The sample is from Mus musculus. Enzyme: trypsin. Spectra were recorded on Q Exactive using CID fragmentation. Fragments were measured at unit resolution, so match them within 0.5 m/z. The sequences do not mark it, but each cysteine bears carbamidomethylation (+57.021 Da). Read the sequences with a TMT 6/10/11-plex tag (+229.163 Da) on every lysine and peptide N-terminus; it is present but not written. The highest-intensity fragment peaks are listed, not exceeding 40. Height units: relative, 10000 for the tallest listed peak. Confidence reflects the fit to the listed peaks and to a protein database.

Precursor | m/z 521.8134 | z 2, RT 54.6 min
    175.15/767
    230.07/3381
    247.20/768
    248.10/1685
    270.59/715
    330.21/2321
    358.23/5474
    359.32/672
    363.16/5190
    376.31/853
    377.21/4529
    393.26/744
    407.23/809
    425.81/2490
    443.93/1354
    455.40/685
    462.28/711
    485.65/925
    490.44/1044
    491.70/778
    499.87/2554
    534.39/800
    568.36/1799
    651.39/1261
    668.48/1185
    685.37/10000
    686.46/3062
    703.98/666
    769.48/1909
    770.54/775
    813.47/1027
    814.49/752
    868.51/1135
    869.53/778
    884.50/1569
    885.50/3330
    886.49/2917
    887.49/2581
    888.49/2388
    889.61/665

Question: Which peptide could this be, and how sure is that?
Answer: QPISNVR [99%]

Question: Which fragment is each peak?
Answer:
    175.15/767 [y1]
    230.07/3381 [?]
    247.20/768 [?]
    248.10/1685 [?]
    270.59/715 [?]
    330.21/2321 [a1]
    358.23/5474 [b1]
    359.32/672 [b1 iso1]
    363.16/5190 [?]
    376.31/853 [?]
    377.21/4529 [?]
    393.26/744 [?]
    407.23/809 [?]
    425.81/2490 [?]
    443.93/1354 [?]
    455.40/685 [b2]
    462.28/711 [?]
    485.65/925 [?]
    490.44/1044 [?]
    491.70/778 [?]
    499.87/2554 [?]
    534.39/800 [?]
    568.36/1799 [b3]
    651.39/1261 [?]
    668.48/1185 [?]
    685.37/10000 [y6]
    686.46/3062 [y6 iso1]
    703.98/666 [?]
    769.48/1909 [b5]
    770.54/775 [b5 iso1]
    813.47/1027 [?]
    814.49/752 [?]
    868.51/1135 [b6]
    869.53/778 [b6 iso1]
    884.50/1569 [?]
    885.50/3330 [?]
    886.49/2917 [?]
    887.49/2581 [?]
    888.49/2388 [?]
    889.61/665 [?]

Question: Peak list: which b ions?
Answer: b1, b2, b3, b5 and b6.